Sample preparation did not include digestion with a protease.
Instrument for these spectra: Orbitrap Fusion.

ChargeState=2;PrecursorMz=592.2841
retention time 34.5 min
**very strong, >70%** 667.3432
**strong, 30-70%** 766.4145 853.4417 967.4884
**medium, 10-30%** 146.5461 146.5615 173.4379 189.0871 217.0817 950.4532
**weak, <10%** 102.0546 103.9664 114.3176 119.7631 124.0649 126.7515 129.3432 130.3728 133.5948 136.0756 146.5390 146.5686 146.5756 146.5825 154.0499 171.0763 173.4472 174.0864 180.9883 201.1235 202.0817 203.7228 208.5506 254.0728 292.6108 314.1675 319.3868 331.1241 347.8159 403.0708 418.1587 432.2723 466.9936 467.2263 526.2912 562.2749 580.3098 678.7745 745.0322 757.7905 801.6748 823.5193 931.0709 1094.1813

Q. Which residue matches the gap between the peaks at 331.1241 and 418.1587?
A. Here the gap is 87.0346, a match for serine (S) with its residue mass of 87.0320.

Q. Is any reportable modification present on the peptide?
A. Modifications to report: none.

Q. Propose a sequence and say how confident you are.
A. SENSVSIREY - 99%

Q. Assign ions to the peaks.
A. 667.3432 y5, 967.4884 y8, 853.4417 y7, 766.4145 y6, 189.0871 a2, 217.0817 b2, 950.4532 y8-NH3, 136.0756 immonium Y, 418.1587 b4, 580.3098 y4, 467.2263 y3, 331.1241 b3, 202.0817 int NS, 174.0864 int NS-CO, 201.1235 int SI, 102.0546 immonium E

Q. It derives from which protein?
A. Protein mono-ADP-ribosyltransferase PARP6 (PARP6, Q2NL67), residues 52 to 61.

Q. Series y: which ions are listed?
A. y3, y4, y5, y6, y7 and y8.